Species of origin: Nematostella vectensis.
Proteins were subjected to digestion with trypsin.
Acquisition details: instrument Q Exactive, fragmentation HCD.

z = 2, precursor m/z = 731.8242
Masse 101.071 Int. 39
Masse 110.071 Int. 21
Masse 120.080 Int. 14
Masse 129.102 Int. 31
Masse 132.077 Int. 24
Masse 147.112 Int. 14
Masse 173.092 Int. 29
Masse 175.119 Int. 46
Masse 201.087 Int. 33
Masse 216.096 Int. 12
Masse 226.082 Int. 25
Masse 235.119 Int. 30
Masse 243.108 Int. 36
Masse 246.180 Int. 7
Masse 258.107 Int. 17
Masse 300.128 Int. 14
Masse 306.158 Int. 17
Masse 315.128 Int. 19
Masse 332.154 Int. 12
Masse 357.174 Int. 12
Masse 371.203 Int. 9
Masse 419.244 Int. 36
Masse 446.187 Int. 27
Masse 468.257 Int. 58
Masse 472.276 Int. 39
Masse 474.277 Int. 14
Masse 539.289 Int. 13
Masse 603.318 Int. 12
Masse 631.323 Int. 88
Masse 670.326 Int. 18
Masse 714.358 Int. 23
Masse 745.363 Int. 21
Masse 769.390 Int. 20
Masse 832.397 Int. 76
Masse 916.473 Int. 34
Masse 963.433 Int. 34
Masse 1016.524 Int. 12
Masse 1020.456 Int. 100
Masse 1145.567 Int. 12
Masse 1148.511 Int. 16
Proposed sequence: AENQGMSNPDIMR - secure
Calculated mass: 1461.6340 Da
Error: -0.1 ppm
Share of listed intensity explained: 54%
Order not fixed by the main ion series: A1-E2, P9-D10
Assigned peaks:
immonium Q: 101.071
a2: 173.092
y1: 175.119
b2: 201.087
int NQ: 243.108
int NQG: 300.128
y2: 306.158
b3: 315.128
y3: 419.244
y5: 631.323
y6: 745.363
y7: 832.397
y8: 963.433
y9: 1020.456
y10: 1148.511